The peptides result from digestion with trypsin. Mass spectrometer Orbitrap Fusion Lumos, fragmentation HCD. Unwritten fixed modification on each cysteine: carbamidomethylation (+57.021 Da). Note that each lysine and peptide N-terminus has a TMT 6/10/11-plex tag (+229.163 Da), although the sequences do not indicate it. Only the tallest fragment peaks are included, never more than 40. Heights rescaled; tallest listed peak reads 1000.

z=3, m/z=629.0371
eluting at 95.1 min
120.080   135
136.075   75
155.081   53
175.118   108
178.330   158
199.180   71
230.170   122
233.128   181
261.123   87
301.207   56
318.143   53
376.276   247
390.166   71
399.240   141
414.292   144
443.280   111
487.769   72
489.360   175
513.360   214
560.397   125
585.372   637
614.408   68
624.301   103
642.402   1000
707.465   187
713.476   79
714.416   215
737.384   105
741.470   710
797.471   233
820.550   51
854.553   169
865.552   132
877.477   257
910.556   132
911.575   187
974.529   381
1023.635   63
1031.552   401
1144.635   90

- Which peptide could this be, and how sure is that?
  #1 ALVEVLGPYEPLLSR [99%]

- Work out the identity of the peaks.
  175.118 [y1]; 585.372 [y5]; 714.416 [y6]; 877.477 [y7]; 974.529 [y8]; 487.769 [y8(2+)]; 1031.552 [y9]; 1144.635 [y10]; 301.207 [b1]; 414.292 [b2]; 513.360 [b3]; 642.402 [b4]; 741.470 [b5]; 854.553 [b6]; 911.575 [b7]; 614.408 [a4]; 713.476 [a5]; 155.081 [internal GP]; 233.128 [internal PY-CO]; 261.123 [internal PY]; 318.143 [internal GPY]; 390.166 [internal PYE]; 136.075 [Imm-Y]; 230.170 [tag ion]

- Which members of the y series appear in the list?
  y1, y5, y6, y7, y8, y9 and y10.

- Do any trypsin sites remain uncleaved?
  Zero missed sites.